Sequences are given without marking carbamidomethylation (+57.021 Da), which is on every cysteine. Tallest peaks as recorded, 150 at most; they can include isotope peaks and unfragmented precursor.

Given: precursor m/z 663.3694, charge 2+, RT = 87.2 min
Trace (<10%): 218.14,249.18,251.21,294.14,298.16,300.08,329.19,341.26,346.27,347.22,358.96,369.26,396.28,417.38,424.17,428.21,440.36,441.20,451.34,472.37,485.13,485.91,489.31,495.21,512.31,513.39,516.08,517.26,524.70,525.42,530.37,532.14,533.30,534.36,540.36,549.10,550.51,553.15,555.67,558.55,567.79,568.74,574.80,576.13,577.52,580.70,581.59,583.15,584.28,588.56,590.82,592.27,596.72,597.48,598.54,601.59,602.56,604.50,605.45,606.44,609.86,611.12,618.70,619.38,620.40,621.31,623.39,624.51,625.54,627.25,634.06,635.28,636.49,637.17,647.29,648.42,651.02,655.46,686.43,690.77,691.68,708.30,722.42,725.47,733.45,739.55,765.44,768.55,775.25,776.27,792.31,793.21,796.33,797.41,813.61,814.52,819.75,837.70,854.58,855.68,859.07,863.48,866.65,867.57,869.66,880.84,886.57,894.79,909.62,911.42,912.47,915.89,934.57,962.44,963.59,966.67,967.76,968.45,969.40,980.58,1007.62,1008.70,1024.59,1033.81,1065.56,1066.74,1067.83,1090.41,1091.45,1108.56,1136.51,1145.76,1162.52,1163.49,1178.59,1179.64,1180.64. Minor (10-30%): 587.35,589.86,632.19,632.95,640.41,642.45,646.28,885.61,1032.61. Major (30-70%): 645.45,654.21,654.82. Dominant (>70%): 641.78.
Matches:
1) (carb)-HLFAQVGLAQAK (confidence 0.90)
Precursor mass error: -0.7 ppm
Backbone bonds with an ion: 11 of 11
Order not shown by the fragments: none
Peak assignments: y2 218.14; y3 346.27; y4 417.38; b3 441.20; b4 512.31; y5 530.37; y6 587.35; b5-17 623.39; b5 640.41; p-18^2 654.21; y7 686.43; b6-17 722.42; b6 739.55; y8 814.52; y9 885.61; y9 isotope 886.57; b8 909.62; b9 980.58; y10 1032.61; y10 isotope 1033.81; b10 1108.56; y11 1145.76; b11 1179.64; b11 isotope 1180.64

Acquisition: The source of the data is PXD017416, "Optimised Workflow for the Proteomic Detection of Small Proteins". Organism of origin: Bacillus subtilis subsp. subtilis str. 168. The proteins underwent trypsin digestion. Spectra were acquired by CID fragmentation. Low-resolution MS/MS; allow 0.5 m/z on fragment masses.